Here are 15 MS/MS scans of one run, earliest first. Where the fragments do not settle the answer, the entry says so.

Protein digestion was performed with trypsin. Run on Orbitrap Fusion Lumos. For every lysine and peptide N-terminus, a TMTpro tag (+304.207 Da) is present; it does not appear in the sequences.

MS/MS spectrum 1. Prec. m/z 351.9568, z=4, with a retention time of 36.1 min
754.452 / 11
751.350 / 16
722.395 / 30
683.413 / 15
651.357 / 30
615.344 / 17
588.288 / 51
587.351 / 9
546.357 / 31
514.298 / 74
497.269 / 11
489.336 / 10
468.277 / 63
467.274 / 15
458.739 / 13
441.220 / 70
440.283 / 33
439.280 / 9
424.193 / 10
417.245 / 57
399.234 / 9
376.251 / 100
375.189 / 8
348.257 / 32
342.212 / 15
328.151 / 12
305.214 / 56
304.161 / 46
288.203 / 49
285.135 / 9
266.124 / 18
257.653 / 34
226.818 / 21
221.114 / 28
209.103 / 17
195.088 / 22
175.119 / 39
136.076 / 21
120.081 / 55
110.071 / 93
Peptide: ALGHAHPELR
Confidence in the match: 0.99
Modifications: only the fixed ones
Calculated mass: 1403.7958 Da
Precursor mass error: +1.6 ppm
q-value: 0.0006
Assigned peaks:
376.251  b1
110.071  H immonium
514.298  y4
417.245  y3
305.214  whole tag
288.203  y2
175.119  y1
257.653  y4^2+
348.257  a1
546.357  b3
651.357  y5
722.395  y6
195.088  int. GH
266.124  int. GHA
209.103  int. HA
683.413  b4
342.212  b4^2+
458.739  y8^2+
497.269  y4-NH3
754.452  b5
489.336  b2
399.234  y3-H2O

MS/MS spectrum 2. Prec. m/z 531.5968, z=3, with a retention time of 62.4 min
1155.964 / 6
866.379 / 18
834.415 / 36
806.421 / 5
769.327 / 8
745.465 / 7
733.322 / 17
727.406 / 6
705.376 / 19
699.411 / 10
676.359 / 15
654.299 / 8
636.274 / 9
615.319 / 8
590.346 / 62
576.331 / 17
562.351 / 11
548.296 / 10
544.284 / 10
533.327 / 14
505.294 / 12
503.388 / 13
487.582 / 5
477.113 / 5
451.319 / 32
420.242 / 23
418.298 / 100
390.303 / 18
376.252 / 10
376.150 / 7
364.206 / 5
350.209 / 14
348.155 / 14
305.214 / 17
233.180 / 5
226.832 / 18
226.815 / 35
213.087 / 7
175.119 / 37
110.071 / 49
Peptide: DLGHPDFNW[+31.9898]R
Confidence in the match: 0.85
Lower-ranked matches: none of these [0.15]
Modifications: dioxidation on W9
Calculated mass: 1591.7704 Da
Precursor mass error: -1.1 ppm
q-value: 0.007
Assigned peaks:
590.346  b3
110.071  H immonium
175.119  y1
420.242  b1
866.379  y6
305.214  whole tag
533.327  b2
562.351  a3
699.411  a4
654.299  y4
769.327  y5
727.406  b4
364.206  b4^2+

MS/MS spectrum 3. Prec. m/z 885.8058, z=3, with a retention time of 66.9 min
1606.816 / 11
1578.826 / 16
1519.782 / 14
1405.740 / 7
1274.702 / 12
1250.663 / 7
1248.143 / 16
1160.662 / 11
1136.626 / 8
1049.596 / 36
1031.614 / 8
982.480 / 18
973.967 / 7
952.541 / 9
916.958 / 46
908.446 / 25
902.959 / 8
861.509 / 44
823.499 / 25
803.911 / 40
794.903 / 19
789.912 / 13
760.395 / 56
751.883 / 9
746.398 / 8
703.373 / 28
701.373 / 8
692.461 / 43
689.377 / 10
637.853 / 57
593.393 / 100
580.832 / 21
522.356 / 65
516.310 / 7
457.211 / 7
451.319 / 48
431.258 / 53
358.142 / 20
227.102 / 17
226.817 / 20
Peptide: RATIDGLENMNSPEMVAAK
Confidence in the match: 0.99
Modifications: only the fixed ones
Calculated mass: 2654.4017 Da
Precursor mass error: -2.3 ppm
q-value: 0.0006
Assigned peaks:
593.393  y3
522.356  y2
637.853  b9^2+
760.395  b11^2+
431.258  b5^2+
451.319  y1
916.958  b14^2+
861.509  b5
692.461  y4
803.911  b12^2+
1049.596  y7
703.373  b10^2+
908.446  b14-NH3^2+
823.499  y5
580.832  b8^2+
358.142  int. PEM
794.903  b12-H2O^2+
982.480  b15^2+
227.102  int. PE
1578.826  a12
1519.782  b11
1274.702  b9
1160.662  b8
1606.816  b12
751.883  b11-NH3^2+
952.541  y6
1136.626  y8
1031.614  b7
457.211  int. PEMV
516.310  b7^2+
973.967  b15-NH3^2+
1405.740  b10
1250.663  y9

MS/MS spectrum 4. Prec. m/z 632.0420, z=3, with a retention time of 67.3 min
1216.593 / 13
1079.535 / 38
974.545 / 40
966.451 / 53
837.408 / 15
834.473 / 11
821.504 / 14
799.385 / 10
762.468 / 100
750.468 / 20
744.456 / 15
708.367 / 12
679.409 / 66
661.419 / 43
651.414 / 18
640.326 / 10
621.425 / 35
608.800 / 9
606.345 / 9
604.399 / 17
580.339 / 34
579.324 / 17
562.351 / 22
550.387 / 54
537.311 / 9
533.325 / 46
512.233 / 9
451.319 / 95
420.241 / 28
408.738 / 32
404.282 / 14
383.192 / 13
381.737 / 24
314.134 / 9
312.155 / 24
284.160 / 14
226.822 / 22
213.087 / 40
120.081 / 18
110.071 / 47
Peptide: VGTVTPN[+0.9840]VAEAVK
Confidence in the match: 0.95
Modifications: deamidation on N7
Calculated mass: 1893.1068 Da
Precursor mass error: -1.4 ppm
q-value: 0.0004
Assigned peaks:
762.468  b5
451.319  y1
550.387  y2
661.419  b4
974.545  b7
213.087  int. PN[+0.9840]
621.425  y3
312.155  int. PN[+0.9840]V
562.351  b3
750.468  y4
604.399  y3-NH3
744.456  b5-H2O
404.282  b1
821.504  y5
383.192  int. PN[+0.9840]VA
512.233  int. PN[+0.9840]VAE
314.134  int. TPN[+0.9840]

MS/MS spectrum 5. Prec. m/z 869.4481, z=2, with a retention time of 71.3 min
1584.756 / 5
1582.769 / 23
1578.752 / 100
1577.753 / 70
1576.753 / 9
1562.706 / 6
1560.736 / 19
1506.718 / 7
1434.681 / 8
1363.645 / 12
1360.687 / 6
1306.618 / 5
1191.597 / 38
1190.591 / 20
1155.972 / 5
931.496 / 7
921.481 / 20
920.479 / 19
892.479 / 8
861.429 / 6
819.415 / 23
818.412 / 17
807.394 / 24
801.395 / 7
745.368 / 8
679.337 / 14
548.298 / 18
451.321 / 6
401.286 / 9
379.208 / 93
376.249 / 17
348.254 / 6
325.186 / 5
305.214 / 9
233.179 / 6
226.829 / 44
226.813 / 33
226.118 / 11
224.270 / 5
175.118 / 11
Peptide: AGDMQLPQVN[+0.9840]GFR
Confidence in the match: 0.98
Modifications: deamidation on N10
Calculated mass: 1736.8840 Da
Precursor mass error: -1.4 ppm
Assigned peaks:
379.208  y3
807.394  b5
921.481  b6 13C
1190.591  y10
920.479  b6
548.298  b3
818.412  y7
376.249  b1
679.337  b4
175.118  y1
305.214  whole tag
892.479  a6
931.496  y8
348.254  a1
325.186  int. PQV

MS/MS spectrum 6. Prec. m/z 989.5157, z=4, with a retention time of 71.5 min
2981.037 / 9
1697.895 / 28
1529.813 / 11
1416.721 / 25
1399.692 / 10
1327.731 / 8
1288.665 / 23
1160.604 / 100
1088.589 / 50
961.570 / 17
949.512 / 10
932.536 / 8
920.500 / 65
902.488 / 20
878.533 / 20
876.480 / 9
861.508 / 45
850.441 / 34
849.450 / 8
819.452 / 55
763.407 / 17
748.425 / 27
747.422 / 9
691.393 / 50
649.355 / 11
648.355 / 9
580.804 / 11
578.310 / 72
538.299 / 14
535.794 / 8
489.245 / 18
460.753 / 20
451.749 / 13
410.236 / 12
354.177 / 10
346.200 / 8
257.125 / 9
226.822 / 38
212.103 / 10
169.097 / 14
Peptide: SADIQTPAPAANTSISATQQPAIQQPNVSGTVW[+31.9898]IR
Confidence in the match: 0.40
Lower-ranked matches: none of these [0.60]
Assigned peaks:
1160.604  y10
578.310  b3
920.500  b6
819.452  b5
691.393  b4
1088.589  b8
850.441  y7
1697.895  y15
1416.721  y12
1288.665  y11
902.488  b6-H2O
489.245  y3-NH3
763.407  y6
169.097  int. PA
538.299  int. PAIQQ
1529.813  y13
580.804  y10^2+
212.103  int. PN
1399.692  y12-NH3
354.177  int. QQP
949.512  y8
257.125  int. QQ
849.450  y15^2+

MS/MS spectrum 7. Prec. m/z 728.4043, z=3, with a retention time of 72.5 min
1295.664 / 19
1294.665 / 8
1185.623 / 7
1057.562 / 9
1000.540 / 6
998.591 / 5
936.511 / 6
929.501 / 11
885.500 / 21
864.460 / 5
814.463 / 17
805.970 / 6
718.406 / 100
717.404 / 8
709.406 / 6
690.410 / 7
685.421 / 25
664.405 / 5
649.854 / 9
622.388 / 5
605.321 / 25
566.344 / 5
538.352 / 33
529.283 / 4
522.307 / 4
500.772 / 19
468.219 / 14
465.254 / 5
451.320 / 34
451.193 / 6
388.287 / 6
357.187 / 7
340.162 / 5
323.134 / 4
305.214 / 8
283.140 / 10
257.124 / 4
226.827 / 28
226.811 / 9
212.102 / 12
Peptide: NGELPNAGQLAEFSK
Confidence in the match: 0.99
Modifications: only the fixed ones
Calculated mass: 2182.1879 Da
Precursor mass error: +1.4 ppm
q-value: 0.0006
Assigned peaks:
718.406  b4
451.320  y1
538.352  y2
605.321  b3
685.421  y3
885.500  y5
814.463  y4
468.219  int. PNAGQ
212.102  int. PN
929.501  b6
283.140  int. PNA
1057.562  b8
305.214  whole tag
690.410  a4
1185.623  b9
1000.540  b7
340.162  int. PNAG
998.591  y6
257.124  int. AGQ

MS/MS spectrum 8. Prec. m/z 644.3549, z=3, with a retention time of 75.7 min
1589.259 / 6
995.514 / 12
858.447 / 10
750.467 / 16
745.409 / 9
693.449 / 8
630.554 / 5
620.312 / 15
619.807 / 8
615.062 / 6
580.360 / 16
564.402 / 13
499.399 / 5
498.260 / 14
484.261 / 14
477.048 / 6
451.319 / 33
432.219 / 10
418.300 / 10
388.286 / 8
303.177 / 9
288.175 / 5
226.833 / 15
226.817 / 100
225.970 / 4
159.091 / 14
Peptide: ILDDD[-18.0106]HWGLEK
Confidence in the match: 0.30
Lower-ranked matches: ILD[-18.0106]DDHWGLEK [0.30]; ILDD[-18.0106]DHWGLEK [0.30]
These differ only in where the modification sits.
Assigned peaks for the first candidate:
451.319  y1
750.467  y4
580.360  y2
159.091  W immonium
498.260  b6^2+
995.514  b6
858.447  b5
418.300  b1
619.807  b8^2+
693.449  y3

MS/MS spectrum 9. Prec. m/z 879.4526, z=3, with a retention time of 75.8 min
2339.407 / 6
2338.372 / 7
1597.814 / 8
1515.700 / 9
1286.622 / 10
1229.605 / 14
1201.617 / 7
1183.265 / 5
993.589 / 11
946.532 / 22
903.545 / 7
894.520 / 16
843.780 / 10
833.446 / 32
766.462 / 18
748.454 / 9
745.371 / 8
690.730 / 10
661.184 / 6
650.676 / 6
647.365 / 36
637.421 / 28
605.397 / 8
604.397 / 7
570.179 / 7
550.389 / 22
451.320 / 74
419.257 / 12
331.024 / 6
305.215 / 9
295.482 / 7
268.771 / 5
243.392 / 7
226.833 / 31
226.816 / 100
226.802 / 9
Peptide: NIDWLD[-18.0106]GEGNDQVQESVK
Confidence in the match: 0.55
Lower-ranked matches: NIDWLDGE[-18.0106]GNDQVQESVK [0.30]; none of these [0.15]
These differ only in where the modification sits.
Assigned peaks for the first candidate:
451.320  y1
647.365  b3
833.446  b4
637.421  y3
946.532  b5
550.389  y2
766.462  y4
894.520  y5
1229.605  b8
419.257  b1
993.589  y6
1286.622  b9
748.454  y4-H2O
1515.700  b11
305.215  whole tag
1201.617  a8

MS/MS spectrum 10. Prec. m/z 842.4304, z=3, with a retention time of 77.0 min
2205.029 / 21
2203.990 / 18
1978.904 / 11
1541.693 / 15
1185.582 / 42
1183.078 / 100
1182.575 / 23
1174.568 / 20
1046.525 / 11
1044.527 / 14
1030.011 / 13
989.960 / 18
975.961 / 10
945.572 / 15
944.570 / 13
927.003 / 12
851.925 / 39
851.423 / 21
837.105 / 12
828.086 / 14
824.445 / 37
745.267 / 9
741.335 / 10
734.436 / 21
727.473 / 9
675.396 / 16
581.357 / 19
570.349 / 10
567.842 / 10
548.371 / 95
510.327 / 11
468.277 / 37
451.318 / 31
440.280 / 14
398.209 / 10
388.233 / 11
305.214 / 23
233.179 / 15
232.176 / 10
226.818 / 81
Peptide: YLQDYGMGPETPLGEPK plus a sodium ion in place of a proton (+21.982 Da), site not determined
Confidence in the match: 0.90
Assigned peaks:
548.371  y2
851.925  y13^2+ 13C
824.445  b4
468.277  b1
451.318  y1
305.214  whole tag
734.436  y4
851.423  y13^2+
581.357  b2
945.572  y6 13C
1044.527  b6
440.280  a1
944.570  y6

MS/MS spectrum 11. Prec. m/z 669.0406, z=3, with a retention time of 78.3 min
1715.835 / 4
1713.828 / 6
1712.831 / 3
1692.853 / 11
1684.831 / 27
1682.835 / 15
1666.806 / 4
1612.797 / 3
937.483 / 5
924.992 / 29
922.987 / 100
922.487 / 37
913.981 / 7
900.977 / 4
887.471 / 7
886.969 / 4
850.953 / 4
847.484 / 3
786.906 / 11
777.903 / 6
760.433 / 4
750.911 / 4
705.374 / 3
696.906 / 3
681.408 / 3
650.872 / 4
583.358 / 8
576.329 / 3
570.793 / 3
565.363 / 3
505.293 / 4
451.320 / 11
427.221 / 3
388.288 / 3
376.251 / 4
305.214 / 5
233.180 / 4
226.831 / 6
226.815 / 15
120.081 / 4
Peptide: AEAEQTLAALTEK + a sodium ion in place of a proton (+21.982 Da) (site open)
Confidence in the match: 0.40
Lower-ranked matches: none of these [0.60]
Assigned peaks:
451.320  y1
305.214  whole tag
750.911  y11^2+
650.872  y9^2+
505.293  b2
376.251  b1
705.374  b4
576.329  b3

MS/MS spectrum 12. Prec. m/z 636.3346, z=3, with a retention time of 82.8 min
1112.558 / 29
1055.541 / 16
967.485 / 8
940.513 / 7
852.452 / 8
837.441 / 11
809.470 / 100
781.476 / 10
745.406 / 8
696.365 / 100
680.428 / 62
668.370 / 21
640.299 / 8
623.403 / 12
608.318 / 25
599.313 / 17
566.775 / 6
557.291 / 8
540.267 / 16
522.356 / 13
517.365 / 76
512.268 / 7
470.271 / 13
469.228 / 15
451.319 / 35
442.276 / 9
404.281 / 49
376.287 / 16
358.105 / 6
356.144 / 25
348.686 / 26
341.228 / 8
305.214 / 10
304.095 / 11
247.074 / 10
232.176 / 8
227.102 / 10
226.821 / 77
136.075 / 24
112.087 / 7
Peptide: VLYEMDGVPEE[-18.0106]LAR
Confidence in the match: 0.50
Lower-ranked matches: none of these [0.50]
Assigned peaks:
809.470  b4
696.365  y6
517.365  b2
680.428  b3
404.281  b1
1112.558  b7
348.686  y6^2+
136.075  Y immonium
599.313  y5
1055.541  b6
376.287  a1
470.271  y4
304.095  int. MDG
227.102  int. PE
247.074  int. MD
781.476  a4
305.214  whole tag
967.485  y9
852.452  y8
341.228  y3-H2O
940.513  b5
112.087  R-NH3 immonium

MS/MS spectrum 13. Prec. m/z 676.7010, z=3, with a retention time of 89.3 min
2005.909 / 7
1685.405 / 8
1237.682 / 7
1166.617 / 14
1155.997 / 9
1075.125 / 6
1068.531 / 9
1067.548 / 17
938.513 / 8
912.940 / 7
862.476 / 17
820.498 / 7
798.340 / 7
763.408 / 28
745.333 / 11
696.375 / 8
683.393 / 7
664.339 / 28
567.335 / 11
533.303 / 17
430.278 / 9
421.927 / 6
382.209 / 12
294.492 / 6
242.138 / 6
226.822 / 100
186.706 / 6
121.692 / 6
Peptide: GGGGMVVVEELEHALAR
Confidence in the match: 0.99
Modifications: only the fixed ones
Calculated mass: 2027.0794 Da
Precursor mass error: +0.8 ppm
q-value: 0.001
Assigned peaks:
664.339  b5
763.408  b6
533.303  b4
1067.548  y9
862.476  b7
1166.617  y10
567.335  y5
430.278  y4
696.375  y6
938.513  y8

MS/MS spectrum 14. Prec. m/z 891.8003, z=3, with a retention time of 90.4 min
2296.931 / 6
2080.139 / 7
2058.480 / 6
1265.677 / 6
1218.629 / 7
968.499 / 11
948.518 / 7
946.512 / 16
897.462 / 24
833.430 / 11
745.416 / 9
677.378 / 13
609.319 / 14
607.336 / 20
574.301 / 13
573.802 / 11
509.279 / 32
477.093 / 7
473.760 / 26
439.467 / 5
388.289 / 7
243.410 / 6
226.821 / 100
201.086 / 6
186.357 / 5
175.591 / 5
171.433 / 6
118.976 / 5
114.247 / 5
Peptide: NTSPEIAEAIFEVAGYD[-18.0106]EK
Confidence in the match: 0.25
Lower-ranked matches: NTSPEIAEAIFEVAGYDE[-18.0106]K [0.15]; none of these [0.60]
These differ only in where the modification sits.
Assigned peaks for the first candidate:
897.462  y5
607.336  b3
946.512  b6
677.378  y3
833.430  b5
968.499  y6

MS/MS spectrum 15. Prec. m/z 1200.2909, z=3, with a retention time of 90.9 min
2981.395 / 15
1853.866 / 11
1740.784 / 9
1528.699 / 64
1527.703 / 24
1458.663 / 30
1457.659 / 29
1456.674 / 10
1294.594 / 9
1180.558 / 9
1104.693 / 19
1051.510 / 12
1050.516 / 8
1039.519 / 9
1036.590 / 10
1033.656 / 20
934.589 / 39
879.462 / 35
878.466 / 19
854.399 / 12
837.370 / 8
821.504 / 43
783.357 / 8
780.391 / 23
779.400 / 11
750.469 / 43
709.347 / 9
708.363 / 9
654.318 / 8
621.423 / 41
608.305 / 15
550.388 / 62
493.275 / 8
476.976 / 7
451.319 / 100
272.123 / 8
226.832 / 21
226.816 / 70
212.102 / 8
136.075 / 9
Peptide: GMN[+0.9840]TAVGDEGGYAPNLGSNAEALAVIAEAVK
Confidence in the match: 0.98
Modifications: deamidation on N3
Calculated mass: 3597.8482 Da
Precursor mass error: +0.7 ppm
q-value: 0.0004
Assigned peaks:
451.319  y1
1528.699  b13
550.388  y2
821.504  y5
750.469  y4
621.423  y3
934.589  y6
879.462  b6
1458.663  b12 13C
1457.659  b12
780.391  b5
1033.656  y7
1104.693  y8
608.305  b3
1051.510  b8
1180.558  b9
136.075  Y immonium
1294.594  b11
709.347  b4
493.275  b2
272.123  int. VGD
212.102  int. PN